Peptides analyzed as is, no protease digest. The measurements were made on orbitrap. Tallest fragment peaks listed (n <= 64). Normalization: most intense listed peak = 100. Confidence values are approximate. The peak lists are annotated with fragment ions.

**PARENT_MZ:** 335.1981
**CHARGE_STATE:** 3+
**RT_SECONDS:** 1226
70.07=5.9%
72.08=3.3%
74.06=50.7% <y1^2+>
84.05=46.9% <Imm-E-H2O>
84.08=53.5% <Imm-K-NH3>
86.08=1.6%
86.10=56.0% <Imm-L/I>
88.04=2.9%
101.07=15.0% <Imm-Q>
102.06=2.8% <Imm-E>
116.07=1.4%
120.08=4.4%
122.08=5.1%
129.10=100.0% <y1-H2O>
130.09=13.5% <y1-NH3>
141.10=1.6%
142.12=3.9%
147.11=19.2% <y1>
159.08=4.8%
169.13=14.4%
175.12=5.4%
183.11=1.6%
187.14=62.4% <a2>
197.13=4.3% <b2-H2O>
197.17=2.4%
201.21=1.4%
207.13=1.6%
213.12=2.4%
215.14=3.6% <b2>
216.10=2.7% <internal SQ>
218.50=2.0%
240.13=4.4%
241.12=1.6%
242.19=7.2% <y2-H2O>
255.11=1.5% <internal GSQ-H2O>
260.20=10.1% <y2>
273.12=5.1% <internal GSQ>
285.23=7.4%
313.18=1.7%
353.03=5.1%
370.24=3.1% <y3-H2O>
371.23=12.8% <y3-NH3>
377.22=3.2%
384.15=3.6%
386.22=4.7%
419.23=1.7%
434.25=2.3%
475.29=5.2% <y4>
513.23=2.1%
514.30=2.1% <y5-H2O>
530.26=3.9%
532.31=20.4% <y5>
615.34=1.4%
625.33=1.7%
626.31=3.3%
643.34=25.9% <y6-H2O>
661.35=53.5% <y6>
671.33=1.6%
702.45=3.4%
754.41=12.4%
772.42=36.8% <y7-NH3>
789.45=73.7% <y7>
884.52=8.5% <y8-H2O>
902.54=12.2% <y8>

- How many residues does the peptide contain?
  9 residues.

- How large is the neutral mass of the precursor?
  1002.572 Da. Working: subtract the proton mass 1.00728 from the m/z, then multiply by 3.

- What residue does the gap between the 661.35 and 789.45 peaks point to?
  The interval measures 128.10 and matches lysine (K), residue mass 128.09.

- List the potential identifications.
  TIKEGSQLK
How sure: 99%